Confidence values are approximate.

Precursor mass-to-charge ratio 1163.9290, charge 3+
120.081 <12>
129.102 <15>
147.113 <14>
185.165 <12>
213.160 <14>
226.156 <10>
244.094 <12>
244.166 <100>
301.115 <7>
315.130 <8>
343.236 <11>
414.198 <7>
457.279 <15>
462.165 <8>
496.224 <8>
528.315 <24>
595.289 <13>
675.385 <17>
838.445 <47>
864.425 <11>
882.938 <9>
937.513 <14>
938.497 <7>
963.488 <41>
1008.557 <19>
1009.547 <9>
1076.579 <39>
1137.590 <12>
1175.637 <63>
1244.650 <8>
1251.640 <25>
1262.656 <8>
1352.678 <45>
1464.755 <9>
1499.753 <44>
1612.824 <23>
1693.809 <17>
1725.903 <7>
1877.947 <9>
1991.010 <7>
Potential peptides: {"LVEQGAEHVIVSMAGDGALLFTNEAVYFANVPK": "99%"}
Elemental formula: C158H245N39O48S | Theoretical neutral mass: 3488.7650 Da | Precursor error: +0.1 ppm | Intensity explained: 94% | Backbone bonds with an ion: 23 of 32 | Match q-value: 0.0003 | From protein: 1-phosphofructokinase (fruK, O31714) | Location: 206-238 | Species: Bacillus subtilis | Stretches of unproven order: L1-V2, E3-H8, M13-A14, G15-G17
What each peak is: 244.166 [y2]; 1175.637 [b11]; 838.445 [y7]; 1352.678 [y12]; 1499.753 [y13]; 963.488 [b9]; 1076.579 [b10]; 1251.640 [y11]; 528.315 [y5]; 1612.824 [y14]; 1008.557 [y9]; 675.385 [y6]; 1693.809 [b17]; 457.279 [y4]; 129.102 [y1-H2O]; 147.113 [y1]; 937.513 [y8]; 213.160 [b2]; 185.165 [a2]; 1137.590 [y10]; 244.094 [internal-NE]; 120.081 [imm(F)]; 864.425 [b8]; 343.236 [y3]; 226.156 [y2-H2O]; 1464.755 [b14]; 1877.947 [b19]; 882.938 [b18^2]; 1262.656 [b12]; 315.130 [internal-EQG]; 1244.650 [b12-H2O]; 301.115 [internal-AGDG]; 1725.903 [y15]; 1991.010 [b20]; 414.198 [internal-VEQG]

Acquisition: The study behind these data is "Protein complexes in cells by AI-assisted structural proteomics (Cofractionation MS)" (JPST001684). In terms of species, the sample is from Bacillus subtilis subsp. subtilis str. 168. Experimental condition: strain: 168. The peptides come from proteins digested with trypsin. The mass spectrometer used for acquisition was Q Exactive.